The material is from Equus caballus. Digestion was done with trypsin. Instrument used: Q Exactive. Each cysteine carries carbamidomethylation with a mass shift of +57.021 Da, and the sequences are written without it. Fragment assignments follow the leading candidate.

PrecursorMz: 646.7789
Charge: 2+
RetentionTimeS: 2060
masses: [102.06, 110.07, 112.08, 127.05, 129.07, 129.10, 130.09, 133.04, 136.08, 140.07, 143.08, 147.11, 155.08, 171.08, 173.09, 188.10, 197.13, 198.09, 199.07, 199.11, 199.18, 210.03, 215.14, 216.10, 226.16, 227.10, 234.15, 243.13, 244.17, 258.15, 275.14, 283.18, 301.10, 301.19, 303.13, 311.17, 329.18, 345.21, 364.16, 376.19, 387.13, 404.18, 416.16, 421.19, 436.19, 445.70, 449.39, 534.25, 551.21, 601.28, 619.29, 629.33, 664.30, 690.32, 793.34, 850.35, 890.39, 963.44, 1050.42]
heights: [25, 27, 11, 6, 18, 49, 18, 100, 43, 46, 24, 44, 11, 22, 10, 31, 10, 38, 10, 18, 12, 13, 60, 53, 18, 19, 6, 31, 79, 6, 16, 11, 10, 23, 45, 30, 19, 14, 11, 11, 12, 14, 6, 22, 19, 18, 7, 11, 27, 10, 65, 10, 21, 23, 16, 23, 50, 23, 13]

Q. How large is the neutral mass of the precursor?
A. The calculation (m/z − 1.00728) × 2 returns 1291.543 Da.

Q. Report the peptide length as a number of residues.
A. Length: 10 residues.

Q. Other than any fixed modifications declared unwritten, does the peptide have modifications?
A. The answer is no.

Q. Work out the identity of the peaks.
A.
- 102.06: imm(E)
- 129.10: y1-H2O
- 130.09: y1-NH3
- 133.04: imm(C(cam))
- 147.11: y1
- 215.14: a2
- 243.13: b2
- 258.15: y2-H2O
- 387.13: ECP internal
- 436.19: y3
- 445.70: y7++
- 551.21: y4
- 664.30: y5
- 793.34: y6
- 890.39: y7
- 1050.42: y8

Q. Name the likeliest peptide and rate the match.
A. LECPEIDCEK
Estimated probability: 99%

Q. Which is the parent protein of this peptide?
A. Interferon induced protein with tetratricopeptide repeats 5 (IFIT5, A0A9L0TSZ4), residues 190 to 199 (shared; other genes: 1).

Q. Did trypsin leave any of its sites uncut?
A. The peptide contains none.

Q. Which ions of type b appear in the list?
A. b2.

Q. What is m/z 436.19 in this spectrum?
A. Identity of m/z 436.19: y3 - the last 3 residues (CEK), charge 1+.